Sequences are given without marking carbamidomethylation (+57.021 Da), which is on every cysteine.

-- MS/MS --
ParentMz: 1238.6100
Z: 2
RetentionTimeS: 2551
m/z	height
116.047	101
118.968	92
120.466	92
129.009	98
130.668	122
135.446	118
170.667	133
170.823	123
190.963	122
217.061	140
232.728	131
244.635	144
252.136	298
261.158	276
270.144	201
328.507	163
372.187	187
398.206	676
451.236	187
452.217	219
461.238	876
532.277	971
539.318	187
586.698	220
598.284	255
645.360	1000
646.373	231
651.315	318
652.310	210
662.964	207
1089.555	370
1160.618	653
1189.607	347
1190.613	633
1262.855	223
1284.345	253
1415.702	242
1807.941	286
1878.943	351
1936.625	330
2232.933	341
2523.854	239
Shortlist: {"EAPATQASSTTQLTDTQ[Deamidated]VLAAENK": "fairly high, 85%"}
Precursor mass error: +3.1 ppm; Bonds covered: 6 of 23; Taxon: Homo sapiens
Peak identities: y2 at 261.158, a3 at 270.144, y3-H2O at 372.187, PATQ internal at 398.206, b5-H2O at 452.217, y4 at 461.238, y5 at 532.277, b6 at 598.284, y6 at 645.360, b7-H2O at 651.315, y10 at 1089.555, y18 at 1878.943

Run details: In terms of species, the sample is from Homo sapiens. Protein cleavage by trypsin. These are HCD spectra.